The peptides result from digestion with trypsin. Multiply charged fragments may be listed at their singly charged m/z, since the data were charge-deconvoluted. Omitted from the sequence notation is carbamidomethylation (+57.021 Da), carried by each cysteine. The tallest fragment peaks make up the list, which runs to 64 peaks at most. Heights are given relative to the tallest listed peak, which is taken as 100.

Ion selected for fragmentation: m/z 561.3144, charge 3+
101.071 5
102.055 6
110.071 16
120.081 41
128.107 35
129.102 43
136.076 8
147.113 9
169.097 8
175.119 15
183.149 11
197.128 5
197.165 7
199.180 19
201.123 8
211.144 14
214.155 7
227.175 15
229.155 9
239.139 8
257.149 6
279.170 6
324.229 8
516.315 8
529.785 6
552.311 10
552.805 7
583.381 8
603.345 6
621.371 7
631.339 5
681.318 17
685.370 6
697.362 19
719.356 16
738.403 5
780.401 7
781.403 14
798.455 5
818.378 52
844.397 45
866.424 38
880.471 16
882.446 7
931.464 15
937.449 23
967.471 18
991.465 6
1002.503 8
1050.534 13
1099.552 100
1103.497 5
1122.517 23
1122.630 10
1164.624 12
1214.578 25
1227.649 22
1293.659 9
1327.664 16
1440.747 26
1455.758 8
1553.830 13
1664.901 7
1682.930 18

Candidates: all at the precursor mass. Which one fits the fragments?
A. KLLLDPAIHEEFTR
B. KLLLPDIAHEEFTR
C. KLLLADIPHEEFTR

A; KLLLDPAIHEEFTR. Matches among the b and y ions: 11 for A, 8 for B and 7 for C.

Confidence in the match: almost certain
Ion assignments: 102.055 imm(E); 110.071 imm(H); 120.081 imm(F); 175.119 y_1; 583.381 b_5; 681.318 y_5; 818.378 y_6; 931.464 y_7; 1002.503 y_8; 1099.552 y_9; 1214.578 y_10; 1327.664 y_11; 1440.747 y_12; 1553.830 y_13